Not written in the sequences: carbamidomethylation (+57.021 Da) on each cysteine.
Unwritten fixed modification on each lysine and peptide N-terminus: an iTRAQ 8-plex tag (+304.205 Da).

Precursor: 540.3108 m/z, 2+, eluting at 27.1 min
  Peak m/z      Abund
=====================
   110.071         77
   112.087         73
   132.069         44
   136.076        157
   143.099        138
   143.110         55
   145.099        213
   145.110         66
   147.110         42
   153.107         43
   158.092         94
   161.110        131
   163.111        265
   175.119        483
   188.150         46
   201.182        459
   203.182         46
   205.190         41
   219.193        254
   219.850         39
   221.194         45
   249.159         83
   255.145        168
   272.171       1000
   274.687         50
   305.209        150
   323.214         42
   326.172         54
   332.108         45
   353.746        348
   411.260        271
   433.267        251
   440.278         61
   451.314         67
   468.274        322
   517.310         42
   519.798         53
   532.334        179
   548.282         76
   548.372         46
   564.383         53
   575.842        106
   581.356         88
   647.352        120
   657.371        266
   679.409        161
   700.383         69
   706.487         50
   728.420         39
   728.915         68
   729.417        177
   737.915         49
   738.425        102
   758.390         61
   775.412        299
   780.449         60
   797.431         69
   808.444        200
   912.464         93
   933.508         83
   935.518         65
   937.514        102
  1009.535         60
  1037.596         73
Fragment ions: 272.171 = y2 | 175.119 = y1 | 433.267 = b2 | 808.444 = b5 | 532.334 = b3 | 255.145 = y2-NH3 | 679.409 = b4 | 647.352 = y5 | 158.092 = y1-NH3 | 548.282 = y4 | 112.087 = Imm-R-NH3 | 700.383 = y6-H2O
Candidates, best first:
  GAVFEPR [95%]
Molecular formula: C42[13C]7H78N13[15N]O13 | Theoretical neutral mass: 1078.6078 Da | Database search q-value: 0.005 | Order taken from the database: G1-A2

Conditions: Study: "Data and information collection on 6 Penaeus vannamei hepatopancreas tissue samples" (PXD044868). Source species: Penaeus vannamei. Shrimp (Penaeus vannamei) were injected with dsRNA against interferon regulatory factor (PvIRF) or control EGFP dsRNA, then infected with white spot syndrome virus 12 h later. Hepatopancreas was collected 12 h after infection, pooled into three subgroups per group, and profiled by iTRAQ quantitative proteomics. Conditions of this sample: material: hepatopancreas; treatment: white spot syndrome virus infection; time: 12 h post infection. Enzyme used for proteolysis: trypsin. Instrument for these spectra: Q Exactive HF.